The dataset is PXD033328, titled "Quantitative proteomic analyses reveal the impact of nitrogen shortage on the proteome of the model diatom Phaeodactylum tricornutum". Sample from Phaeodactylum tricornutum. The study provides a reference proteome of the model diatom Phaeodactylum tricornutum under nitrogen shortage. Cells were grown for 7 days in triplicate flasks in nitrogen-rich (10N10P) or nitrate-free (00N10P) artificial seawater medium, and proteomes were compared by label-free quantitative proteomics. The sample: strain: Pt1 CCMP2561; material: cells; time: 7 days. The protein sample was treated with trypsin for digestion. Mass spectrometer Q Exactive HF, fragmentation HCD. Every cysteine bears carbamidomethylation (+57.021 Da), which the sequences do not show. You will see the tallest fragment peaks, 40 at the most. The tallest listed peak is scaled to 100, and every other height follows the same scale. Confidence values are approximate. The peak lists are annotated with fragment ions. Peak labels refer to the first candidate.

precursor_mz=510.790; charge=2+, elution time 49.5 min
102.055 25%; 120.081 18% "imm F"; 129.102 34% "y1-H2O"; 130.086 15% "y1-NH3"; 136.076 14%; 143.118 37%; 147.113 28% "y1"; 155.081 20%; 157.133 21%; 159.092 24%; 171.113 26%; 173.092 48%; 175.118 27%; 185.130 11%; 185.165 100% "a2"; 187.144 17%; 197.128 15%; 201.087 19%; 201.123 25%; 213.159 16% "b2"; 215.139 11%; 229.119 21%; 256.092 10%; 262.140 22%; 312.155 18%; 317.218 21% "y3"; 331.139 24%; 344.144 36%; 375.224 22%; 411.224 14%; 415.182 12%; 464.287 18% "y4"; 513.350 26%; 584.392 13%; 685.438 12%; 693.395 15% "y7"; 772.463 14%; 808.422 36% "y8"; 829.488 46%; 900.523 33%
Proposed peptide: LVDGTAFGIK - secure, 99%
Modifications: none
Calculated monoisotopic mass: 1019.5651 Da
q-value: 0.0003
From protein: Uncharacterized protein (PHATRDRAFT_34270, B7FVK0)
Location: 111-120
Observed mass: 1019.565 Da
Residues whose order the peaks leave open: L1-V2, G4-A6, G8-I9